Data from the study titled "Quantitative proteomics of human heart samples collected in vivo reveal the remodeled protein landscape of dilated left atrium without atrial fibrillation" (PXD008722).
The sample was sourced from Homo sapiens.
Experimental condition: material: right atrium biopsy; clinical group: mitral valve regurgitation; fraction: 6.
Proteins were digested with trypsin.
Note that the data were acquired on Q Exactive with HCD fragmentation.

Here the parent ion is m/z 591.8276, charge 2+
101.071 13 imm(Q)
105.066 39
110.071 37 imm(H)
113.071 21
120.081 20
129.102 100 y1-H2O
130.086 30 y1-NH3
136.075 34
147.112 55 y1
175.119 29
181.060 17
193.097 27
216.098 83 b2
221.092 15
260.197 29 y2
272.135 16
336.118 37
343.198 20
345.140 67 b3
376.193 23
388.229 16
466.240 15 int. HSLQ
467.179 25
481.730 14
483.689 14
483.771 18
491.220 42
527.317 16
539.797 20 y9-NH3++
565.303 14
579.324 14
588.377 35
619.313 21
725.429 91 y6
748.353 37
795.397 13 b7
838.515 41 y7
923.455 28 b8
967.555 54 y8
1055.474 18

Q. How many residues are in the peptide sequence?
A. It contains 10 residues.

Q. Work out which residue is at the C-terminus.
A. That is lysine (K).

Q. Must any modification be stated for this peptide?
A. No reportable modification.

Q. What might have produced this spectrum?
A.
  SQEIHSLQLK	99%

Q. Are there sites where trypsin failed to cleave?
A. No site was missed.

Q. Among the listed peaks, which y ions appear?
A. y1, y2, y6, y7 and y8.